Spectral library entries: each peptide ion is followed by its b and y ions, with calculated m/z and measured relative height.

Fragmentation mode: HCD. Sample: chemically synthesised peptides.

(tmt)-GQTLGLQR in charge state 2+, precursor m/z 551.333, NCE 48
    175.119 : 999 [y_1]
    287.192 : 350 [b_1]
    303.178 : 120 [y_2]
    415.250 : 539 [b_2]
    416.262 : 120 [y_3]
    516.298 : 859 [b_3]
    586.367 : 130 [y_5]
    629.382 : 400 [b_4]
    686.403 : 789 [b_5]
    687.415 : 280 [y_6]
    799.488 : 40 [b_6]

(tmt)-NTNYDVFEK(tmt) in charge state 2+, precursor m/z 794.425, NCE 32
    344.213 : 350 [b_1]
    376.276 : 589 [y_1]
    445.261 : 170 [b_2]
    505.318 : 230 [y_2]
    559.304 : 250 [b_3]
    652.387 : 420 [y_3]
    722.367 : 170 [b_4]
    751.455 : 639 [y_4]
    837.394 : 999 [b_5]
    866.482 : 270 [y_5]
    936.462 : 340 [b_6]
    1029.545 : 160 [y_6]
    1083.531 : 190 [b_7]
    1143.588 : 150 [y_7]
    1212.573 : 230 [b_8]
    1244.636 : 200 [y_8]

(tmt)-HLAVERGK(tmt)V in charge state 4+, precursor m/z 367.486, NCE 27
    184.118 : 120 [b_1++]
    240.660 : 80 [b_2++]
    276.179 : 60 [b_3++]
    344.737 : 40 [y_4++]
    367.229 : 839 [b_1]
    367.571 : 40 [y_8+++]
    409.258 : 170 [y_5++]
    458.793 : 739 [y_6++]
    480.313 : 70 [b_2]
    494.311 : 999 [y_7++]
    532.366 : 30 [y_3]
    550.853 : 140 [y_8++]
    551.350 : 100 [b_3]

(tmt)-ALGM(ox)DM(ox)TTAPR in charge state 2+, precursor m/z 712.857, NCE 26
    175.119 : 150 [y_1]
    272.172 : 180 [y_2]
    301.207 : 430 [b_1]
    343.209 : 130 [y_3]
    414.291 : 420 [b_2]
    444.257 : 110 [y_4]
    471.313 : 90 [b_3]
    545.304 : 80 [y_5]
    618.348 : 50 [b_4]
    692.340 : 999 [y_6]
    733.375 : 799 [b_5]
    807.367 : 70 [y_7]
    880.411 : 60 [b_6]
    981.458 : 40 [b_7]
    1011.423 : 210 [y_9]
    1082.506 : 90 [b_8]
    1124.507 : 230 [y_10]
    1153.543 : 290 [b_9]